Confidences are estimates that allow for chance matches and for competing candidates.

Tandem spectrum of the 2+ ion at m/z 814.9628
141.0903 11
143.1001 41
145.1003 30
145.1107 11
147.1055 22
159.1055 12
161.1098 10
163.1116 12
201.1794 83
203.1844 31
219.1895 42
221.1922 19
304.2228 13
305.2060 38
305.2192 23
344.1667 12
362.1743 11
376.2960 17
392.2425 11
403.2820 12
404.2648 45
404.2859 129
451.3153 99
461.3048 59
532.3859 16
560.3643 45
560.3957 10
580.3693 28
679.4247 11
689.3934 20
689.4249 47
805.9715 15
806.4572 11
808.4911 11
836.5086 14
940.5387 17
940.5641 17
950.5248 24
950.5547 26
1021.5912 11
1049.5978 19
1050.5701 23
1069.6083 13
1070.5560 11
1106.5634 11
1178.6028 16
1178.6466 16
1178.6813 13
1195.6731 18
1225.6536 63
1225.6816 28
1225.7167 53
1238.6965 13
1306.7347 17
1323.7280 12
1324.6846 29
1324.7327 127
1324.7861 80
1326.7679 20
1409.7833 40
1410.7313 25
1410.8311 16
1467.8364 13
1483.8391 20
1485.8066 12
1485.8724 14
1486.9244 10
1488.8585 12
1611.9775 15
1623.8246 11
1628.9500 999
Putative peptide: [+304.2054]-VGVEFNVEK[+304.2054]
How sure: confident, 99%
Other contenders: none close
Mods: an iTRAQ 8-plex tag on the N-terminus and an iTRAQ 8-plex tag on K9 | Chemical formula: C60[13C]14H121N17[15N]2O21 | Monoisotopic mass: 1627.9395 Da | Error: -17.4 ppm
Peak identities: y1+ 451.32; y2+ 580.37; y3+ 679.42; y5+ 940.54; y8+ 1225.68; b1+ 404.29; b2+ 461.30; b3+ 560.36; b4+ 689.42; b6+ 950.52; b7+ 1049.60; b8+ 1178.65; a3+ 532.39; precursor-H2O++ 805.97; precursor-NH3++ 806.46; precursor+ 1628.95

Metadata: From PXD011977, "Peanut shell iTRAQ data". The specimen is from Arachis hypogaea. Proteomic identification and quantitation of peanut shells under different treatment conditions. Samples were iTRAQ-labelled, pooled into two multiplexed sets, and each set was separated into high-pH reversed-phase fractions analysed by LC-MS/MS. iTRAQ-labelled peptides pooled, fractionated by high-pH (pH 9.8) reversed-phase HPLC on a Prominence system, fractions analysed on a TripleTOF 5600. The sample: run type: fraction series; material: shell; extract: high-pH reversed-phase peptide fraction; itraq channels: mixed treatment conditions. The proteins were cleaved with trypsin. Tandem mass spectra were obtained on TripleTOF 5600.